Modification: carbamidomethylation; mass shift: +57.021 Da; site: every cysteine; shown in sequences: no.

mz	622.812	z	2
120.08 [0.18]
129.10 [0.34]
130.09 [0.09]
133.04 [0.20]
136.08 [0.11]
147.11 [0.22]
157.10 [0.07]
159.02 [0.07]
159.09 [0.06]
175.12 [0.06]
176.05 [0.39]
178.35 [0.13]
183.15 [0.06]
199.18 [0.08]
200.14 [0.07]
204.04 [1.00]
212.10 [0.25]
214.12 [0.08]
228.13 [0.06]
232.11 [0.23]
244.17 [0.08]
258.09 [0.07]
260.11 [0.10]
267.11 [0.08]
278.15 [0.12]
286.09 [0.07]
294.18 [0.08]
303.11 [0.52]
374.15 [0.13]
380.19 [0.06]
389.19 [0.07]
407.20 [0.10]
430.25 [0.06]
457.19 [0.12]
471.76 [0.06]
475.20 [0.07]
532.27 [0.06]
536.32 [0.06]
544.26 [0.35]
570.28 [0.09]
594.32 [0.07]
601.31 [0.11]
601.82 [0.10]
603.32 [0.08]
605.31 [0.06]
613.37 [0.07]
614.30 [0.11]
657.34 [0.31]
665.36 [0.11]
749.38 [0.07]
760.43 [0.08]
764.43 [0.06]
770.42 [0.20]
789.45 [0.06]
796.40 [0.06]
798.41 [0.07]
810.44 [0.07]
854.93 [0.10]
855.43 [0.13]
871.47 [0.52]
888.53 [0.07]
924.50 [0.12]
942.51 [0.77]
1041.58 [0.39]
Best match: (carb)-CVATLLHEMK (confidence 0.90)
Modifications: carbamylation on the N-terminus
Molecular formula: C52H89N15O16S2
Share of listed intensity explained: 65%
Bond coverage: 9 of 9
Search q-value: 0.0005
Observed mass: 1243.609 Da
Order not fixed by the main ion series: none
Annotation:
  147.11 y1
  278.15 y2
  407.20 y3
  544.26 y4
  657.34 y5
  770.42 y6
  871.47 y7
  942.51 y8
  471.76 y8++
  1041.58 y9
  204.04 b1
  303.11 b2
  374.15 b3
  475.20 b4
  129.10 y1-H2O
  130.09 y1-NH3
  389.19 y3-H2O
  924.50 y8-H2O
  457.19 b4-H2O
  570.28 b5-H2O
  176.05 a1
  614.30 p-NH3++
  267.11 internal HE
  380.19 internal LHE
  133.04 imm(C(cam))

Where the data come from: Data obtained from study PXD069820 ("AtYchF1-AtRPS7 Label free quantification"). Sample species: Arabidopsis thaliana. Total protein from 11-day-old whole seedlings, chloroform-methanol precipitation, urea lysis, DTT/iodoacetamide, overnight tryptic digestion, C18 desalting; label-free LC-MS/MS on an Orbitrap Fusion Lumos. Sample conditions: material: whole seedlings; time: 11 days old. Proteins were digested with trypsin. The measurements used Orbitrap Fusion Lumos as the mass spectrometer and HCD for fragmentation.